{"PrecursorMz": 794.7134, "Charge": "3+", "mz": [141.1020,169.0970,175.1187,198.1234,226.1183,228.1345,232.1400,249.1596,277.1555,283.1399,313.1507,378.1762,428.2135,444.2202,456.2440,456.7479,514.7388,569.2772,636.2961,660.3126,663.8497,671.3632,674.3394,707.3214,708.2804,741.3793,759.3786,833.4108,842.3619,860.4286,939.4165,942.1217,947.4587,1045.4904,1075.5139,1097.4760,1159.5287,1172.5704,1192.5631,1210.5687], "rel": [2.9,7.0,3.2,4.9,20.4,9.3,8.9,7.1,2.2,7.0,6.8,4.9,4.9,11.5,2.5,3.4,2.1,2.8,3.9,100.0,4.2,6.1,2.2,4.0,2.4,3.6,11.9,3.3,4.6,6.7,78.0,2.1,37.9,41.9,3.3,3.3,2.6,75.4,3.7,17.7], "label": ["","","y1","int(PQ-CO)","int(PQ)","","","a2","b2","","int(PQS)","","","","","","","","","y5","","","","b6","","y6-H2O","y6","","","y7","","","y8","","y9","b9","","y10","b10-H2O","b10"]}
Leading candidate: LYTEEAFDQLPQSTVPEMQR - very strong
Formula: C104H160N26O36S
Theoretical neutral mass: 2381.1209 Da
Mass error: -1.1 ppm
Cleavages seen: 10 of 19
Protein: Probable ATP-dependent RNA helicase DHX35 (Dhx35, A2ACQ1)
Taxon: Mus musculus

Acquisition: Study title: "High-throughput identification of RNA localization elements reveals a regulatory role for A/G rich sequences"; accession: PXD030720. Sample origin: Mus musculus. Recorded for this sample: material: RNA pull-down eluate from differentiated neuronal cell lysate; extract: desthiobiotinylated RNA affinity purification. Protein digestion was performed with trypsin. Instrument = Q Exactive HF. The peak lists were processed by MaxQuant, which moves fragments of known charge to their 1+ m/z.